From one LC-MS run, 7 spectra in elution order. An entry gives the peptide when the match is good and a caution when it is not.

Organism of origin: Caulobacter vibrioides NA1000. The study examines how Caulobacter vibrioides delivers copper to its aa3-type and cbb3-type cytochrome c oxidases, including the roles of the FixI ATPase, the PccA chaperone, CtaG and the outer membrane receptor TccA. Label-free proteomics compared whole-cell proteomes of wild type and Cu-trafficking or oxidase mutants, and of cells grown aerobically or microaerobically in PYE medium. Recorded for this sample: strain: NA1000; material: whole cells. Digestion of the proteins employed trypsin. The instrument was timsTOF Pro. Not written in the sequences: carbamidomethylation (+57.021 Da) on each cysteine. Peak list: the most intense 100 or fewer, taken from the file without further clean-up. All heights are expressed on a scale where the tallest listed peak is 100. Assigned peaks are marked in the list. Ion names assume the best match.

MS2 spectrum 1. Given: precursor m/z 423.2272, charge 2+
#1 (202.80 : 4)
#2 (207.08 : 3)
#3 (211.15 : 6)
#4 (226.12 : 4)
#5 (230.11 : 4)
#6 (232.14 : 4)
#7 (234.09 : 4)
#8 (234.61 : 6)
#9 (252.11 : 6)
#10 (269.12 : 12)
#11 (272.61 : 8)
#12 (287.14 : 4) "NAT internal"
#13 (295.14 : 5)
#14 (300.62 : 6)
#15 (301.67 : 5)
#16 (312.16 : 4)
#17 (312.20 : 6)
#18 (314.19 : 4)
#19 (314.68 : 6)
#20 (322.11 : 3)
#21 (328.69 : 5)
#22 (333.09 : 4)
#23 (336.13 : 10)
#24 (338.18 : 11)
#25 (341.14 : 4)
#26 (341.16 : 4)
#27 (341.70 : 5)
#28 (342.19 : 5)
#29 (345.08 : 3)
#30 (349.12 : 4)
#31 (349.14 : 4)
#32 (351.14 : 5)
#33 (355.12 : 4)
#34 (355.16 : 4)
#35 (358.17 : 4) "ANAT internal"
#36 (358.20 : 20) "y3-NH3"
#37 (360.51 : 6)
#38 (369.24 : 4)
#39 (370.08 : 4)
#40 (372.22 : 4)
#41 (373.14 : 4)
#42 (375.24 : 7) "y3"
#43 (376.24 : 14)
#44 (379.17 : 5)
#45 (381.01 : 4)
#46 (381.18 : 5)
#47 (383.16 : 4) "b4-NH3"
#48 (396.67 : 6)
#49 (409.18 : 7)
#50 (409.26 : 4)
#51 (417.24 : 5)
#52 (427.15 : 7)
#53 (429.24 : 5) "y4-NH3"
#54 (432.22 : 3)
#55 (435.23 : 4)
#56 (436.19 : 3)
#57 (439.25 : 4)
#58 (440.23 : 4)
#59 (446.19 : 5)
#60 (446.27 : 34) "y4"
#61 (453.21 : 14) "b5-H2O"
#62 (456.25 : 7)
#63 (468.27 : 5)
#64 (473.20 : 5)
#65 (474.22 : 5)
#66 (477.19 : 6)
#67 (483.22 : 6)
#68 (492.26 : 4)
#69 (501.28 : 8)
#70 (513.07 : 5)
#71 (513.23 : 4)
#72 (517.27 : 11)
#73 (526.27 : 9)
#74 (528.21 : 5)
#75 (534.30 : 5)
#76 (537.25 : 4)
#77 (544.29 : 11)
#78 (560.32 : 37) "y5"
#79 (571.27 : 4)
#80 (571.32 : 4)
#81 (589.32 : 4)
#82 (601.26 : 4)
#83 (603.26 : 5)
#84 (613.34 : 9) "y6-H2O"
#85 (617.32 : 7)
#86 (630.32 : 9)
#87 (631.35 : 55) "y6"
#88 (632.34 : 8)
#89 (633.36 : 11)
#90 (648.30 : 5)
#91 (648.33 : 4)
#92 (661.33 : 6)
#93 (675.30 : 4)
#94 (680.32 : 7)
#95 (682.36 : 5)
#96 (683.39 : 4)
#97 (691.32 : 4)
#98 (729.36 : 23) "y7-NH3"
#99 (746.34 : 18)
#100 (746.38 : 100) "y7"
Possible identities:
* VDANATVR	firm, 99%
PTMs: none
Elemental formula: C34H60N12O13
Monoisotopic mass: 844.4403 Da

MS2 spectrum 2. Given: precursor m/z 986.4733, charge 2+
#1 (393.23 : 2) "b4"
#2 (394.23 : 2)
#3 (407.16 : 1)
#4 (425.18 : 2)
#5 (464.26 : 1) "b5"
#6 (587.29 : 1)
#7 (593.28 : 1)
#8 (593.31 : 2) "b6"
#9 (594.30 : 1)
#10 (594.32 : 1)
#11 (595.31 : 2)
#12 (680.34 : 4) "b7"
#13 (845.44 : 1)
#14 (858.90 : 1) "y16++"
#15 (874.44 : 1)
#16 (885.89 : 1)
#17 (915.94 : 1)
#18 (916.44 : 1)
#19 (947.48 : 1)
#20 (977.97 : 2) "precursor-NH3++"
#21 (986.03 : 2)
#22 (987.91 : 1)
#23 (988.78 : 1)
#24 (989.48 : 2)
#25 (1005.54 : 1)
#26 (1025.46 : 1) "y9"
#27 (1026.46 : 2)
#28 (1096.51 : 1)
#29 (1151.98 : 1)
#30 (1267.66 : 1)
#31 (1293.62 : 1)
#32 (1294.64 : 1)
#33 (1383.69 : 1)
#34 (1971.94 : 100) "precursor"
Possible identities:
* AALHAESPVAGVYDTAEDR	good, 90%
PTMs: none
Elemental formula: C84H130N24O31
Monoisotopic mass: 1970.9334 Da

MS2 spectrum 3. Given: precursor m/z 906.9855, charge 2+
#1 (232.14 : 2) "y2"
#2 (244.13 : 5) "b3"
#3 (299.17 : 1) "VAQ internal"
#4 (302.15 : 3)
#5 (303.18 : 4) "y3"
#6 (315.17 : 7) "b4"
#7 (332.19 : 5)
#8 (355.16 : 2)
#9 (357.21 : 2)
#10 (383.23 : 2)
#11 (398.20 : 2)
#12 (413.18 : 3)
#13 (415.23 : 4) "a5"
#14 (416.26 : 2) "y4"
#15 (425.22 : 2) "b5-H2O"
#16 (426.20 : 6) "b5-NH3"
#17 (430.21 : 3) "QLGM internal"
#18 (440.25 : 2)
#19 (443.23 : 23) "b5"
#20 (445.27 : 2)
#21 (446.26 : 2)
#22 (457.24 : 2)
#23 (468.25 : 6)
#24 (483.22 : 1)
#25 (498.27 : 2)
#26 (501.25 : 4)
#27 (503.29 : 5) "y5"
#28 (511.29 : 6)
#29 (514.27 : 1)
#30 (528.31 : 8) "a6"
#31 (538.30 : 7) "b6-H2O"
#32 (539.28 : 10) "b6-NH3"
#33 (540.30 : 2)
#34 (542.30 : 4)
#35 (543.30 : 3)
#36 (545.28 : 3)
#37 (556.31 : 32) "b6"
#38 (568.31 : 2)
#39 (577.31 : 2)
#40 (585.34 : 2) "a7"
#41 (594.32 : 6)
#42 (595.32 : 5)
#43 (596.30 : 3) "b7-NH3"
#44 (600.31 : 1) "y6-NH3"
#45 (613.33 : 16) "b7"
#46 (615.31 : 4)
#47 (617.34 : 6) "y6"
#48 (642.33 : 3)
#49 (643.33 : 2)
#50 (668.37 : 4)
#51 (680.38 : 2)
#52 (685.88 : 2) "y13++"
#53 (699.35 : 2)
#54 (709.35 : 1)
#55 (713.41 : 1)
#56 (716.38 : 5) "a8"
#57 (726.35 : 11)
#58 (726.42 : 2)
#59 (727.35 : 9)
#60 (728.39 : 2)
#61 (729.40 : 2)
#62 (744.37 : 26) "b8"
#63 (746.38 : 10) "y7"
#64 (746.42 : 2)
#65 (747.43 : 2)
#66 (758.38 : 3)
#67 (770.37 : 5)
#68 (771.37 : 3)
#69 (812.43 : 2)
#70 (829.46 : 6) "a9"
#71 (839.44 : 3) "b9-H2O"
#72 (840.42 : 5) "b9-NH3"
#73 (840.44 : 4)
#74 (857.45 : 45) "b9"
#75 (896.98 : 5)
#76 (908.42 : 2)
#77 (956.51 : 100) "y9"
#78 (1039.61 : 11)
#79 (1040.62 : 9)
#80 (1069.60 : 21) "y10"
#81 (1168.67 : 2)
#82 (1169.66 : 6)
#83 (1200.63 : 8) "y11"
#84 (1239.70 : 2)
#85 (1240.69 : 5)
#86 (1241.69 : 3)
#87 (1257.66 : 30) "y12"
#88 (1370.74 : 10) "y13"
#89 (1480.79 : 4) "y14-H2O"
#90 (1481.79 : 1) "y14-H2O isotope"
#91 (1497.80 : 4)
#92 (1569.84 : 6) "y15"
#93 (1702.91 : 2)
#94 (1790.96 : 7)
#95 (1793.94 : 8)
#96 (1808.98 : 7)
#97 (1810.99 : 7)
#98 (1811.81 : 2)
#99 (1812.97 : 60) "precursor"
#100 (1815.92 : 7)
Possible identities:
* SGVAQLGMIPIENSIAGR	firm, 99%
PTMs: none
Elemental formula: C77H133N23O25S
Monoisotopic mass: 1811.9564 Da

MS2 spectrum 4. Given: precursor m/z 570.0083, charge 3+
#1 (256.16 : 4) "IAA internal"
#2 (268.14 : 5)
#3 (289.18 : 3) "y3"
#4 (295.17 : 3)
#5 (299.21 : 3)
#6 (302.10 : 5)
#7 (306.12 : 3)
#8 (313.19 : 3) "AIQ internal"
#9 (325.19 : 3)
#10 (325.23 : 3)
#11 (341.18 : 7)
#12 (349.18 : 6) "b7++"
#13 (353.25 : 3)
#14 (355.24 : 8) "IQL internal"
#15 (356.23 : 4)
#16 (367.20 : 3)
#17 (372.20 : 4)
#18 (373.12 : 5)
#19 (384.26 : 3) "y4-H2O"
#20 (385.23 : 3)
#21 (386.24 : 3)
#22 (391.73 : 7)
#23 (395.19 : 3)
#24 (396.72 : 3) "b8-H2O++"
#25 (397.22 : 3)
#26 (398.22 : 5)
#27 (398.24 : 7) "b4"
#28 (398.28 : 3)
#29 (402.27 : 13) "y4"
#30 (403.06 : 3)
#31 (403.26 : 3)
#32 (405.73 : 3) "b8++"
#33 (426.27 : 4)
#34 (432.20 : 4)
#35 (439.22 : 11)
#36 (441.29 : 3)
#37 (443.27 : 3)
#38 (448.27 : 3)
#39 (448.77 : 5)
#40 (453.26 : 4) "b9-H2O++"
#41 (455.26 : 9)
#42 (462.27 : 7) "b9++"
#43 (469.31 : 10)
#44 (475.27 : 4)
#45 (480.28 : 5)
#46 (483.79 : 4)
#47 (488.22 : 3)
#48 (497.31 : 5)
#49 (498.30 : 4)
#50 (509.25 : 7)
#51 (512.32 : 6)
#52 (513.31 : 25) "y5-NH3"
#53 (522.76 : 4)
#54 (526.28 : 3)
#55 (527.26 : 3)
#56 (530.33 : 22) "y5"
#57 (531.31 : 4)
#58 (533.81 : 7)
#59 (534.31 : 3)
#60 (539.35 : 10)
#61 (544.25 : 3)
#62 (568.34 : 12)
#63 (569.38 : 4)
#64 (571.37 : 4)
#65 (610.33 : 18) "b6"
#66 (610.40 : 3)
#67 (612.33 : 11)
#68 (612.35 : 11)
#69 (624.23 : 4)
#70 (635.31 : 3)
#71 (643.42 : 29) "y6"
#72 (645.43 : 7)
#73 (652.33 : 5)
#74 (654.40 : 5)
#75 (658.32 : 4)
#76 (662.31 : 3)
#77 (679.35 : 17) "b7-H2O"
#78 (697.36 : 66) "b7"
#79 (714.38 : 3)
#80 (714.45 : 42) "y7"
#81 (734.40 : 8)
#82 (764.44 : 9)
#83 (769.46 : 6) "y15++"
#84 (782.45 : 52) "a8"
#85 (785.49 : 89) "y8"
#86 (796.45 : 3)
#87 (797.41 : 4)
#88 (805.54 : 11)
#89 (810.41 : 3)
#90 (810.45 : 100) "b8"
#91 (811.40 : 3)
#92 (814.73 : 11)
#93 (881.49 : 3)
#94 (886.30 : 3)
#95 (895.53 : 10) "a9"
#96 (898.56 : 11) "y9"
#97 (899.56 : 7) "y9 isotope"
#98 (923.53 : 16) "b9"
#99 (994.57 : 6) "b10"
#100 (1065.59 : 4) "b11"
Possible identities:
* GIARPDSLIAAIQLAAK	firm, 99%
PTMs: none
Elemental formula: C76H134N22O22
Monoisotopic mass: 1707.0043 Da

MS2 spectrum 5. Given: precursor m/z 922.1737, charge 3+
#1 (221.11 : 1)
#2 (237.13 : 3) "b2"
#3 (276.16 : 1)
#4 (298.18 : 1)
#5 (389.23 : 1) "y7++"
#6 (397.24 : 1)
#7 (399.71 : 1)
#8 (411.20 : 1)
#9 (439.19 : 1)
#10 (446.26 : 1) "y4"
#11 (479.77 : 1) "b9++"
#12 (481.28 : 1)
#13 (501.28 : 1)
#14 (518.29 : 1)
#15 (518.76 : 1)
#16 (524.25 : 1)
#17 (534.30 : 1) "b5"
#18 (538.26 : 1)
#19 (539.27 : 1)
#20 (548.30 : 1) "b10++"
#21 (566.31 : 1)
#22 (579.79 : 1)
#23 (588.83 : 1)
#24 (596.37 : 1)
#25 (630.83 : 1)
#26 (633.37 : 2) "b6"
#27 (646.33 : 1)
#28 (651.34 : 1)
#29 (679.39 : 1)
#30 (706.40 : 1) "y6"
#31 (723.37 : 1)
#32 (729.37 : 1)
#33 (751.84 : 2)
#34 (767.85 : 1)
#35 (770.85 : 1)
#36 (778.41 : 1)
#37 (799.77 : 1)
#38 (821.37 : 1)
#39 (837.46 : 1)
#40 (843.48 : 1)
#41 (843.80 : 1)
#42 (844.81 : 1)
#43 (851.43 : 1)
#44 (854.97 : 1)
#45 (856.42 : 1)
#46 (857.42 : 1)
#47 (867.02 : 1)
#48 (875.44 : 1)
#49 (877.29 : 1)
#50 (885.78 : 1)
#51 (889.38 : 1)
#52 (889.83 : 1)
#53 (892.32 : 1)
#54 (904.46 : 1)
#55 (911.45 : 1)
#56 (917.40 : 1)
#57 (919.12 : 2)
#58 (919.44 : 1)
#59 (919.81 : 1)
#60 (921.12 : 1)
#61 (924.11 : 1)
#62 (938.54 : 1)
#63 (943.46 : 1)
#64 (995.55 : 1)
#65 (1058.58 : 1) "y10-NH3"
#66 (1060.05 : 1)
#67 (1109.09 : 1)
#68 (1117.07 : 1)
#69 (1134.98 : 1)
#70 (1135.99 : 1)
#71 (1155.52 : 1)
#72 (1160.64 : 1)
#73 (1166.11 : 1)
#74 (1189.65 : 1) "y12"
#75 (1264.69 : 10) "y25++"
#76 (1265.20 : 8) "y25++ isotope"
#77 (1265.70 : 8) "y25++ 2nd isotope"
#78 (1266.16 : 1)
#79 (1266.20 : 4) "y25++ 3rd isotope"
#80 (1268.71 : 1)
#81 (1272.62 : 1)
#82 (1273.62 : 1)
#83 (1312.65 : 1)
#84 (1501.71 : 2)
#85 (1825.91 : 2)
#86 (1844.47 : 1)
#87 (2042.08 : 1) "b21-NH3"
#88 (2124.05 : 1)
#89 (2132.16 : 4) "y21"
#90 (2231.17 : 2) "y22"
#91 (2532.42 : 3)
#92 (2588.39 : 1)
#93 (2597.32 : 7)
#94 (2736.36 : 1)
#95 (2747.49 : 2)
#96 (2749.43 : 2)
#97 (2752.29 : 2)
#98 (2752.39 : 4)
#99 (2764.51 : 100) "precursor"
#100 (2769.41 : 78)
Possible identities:
* VHPSLVPLDHPLAQAGGALNALFIEGK	tentative, 60%

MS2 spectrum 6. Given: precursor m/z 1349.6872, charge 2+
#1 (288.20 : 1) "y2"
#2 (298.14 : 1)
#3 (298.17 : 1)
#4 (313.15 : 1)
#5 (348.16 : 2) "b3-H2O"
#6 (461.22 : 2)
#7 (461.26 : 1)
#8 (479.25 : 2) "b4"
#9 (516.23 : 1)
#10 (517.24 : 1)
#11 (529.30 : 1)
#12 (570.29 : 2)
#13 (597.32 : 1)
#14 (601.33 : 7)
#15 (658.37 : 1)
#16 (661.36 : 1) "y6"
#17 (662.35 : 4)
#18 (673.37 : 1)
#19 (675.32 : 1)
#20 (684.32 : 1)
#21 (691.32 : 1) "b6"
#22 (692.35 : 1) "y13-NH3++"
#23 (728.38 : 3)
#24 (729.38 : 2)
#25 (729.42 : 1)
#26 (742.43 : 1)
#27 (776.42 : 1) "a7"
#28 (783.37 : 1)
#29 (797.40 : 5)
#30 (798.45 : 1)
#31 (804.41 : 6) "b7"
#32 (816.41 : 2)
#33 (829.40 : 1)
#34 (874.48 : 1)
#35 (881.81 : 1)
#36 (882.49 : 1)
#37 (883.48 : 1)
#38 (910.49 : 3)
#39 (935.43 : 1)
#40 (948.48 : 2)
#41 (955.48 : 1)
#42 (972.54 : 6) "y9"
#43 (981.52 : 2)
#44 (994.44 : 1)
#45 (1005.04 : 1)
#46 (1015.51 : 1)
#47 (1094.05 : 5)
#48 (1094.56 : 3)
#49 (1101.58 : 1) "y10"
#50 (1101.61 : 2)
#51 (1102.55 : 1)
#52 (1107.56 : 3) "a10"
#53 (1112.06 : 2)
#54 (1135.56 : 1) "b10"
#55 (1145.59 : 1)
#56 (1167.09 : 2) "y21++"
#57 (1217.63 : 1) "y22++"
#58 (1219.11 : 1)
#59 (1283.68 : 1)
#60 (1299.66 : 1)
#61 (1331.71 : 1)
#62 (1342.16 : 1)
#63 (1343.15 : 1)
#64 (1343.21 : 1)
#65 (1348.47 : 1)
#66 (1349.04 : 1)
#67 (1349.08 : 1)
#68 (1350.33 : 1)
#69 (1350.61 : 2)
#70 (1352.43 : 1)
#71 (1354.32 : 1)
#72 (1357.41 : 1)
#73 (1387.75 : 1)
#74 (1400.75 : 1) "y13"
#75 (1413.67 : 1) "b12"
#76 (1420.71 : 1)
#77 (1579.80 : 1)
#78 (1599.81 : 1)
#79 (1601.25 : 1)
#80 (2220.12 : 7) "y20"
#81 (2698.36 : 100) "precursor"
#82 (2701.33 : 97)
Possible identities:
* TYTLPDLPYAYDALEPTISANTLR	good, 90%
PTMs: none
Elemental formula: C123H188N28O40
Monoisotopic mass: 2697.3538 Da

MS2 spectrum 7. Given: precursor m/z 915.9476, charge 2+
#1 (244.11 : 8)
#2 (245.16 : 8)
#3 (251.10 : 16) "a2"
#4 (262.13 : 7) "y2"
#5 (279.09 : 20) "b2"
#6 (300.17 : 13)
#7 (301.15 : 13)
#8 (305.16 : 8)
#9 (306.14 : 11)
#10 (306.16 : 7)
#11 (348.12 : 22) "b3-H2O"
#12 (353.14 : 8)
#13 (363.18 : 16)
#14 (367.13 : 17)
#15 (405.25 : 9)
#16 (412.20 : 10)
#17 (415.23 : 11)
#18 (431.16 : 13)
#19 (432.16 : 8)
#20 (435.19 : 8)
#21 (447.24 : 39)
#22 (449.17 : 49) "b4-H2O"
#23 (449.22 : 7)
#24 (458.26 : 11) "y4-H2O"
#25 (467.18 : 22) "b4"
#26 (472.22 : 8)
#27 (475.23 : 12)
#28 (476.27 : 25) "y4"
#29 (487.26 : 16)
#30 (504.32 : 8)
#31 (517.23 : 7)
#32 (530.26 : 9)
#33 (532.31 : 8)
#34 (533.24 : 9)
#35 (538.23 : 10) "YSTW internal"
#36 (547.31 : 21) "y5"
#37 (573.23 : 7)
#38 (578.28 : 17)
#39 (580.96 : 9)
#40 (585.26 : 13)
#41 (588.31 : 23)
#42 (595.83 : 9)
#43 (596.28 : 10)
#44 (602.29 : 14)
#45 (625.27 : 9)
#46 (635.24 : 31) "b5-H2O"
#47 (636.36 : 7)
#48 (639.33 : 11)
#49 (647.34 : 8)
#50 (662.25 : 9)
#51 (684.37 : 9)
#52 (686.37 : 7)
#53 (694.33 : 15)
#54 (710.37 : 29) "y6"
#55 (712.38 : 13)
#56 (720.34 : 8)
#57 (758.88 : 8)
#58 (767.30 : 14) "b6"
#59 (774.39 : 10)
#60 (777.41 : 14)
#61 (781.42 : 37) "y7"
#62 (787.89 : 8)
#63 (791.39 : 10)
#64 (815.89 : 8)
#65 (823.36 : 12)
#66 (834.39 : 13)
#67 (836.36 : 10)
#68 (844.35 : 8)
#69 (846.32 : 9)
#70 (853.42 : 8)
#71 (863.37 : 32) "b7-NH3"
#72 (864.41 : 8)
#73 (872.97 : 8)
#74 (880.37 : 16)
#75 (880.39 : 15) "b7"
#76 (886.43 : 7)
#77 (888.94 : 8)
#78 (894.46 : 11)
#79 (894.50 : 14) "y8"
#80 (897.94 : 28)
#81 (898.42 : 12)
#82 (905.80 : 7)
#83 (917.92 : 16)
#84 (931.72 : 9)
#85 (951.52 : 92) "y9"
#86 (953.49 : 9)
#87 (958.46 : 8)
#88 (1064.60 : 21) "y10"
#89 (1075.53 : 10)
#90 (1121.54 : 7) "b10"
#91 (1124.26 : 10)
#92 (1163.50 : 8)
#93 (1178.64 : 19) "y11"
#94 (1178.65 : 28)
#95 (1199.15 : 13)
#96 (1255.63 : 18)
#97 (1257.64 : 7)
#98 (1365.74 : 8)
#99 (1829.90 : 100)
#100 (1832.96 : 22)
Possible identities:
* DYSTWNLGLAYALTDK	firm, 99%
PTMs: none
Elemental formula: C84H123N19O27
Monoisotopic mass: 1829.8836 Da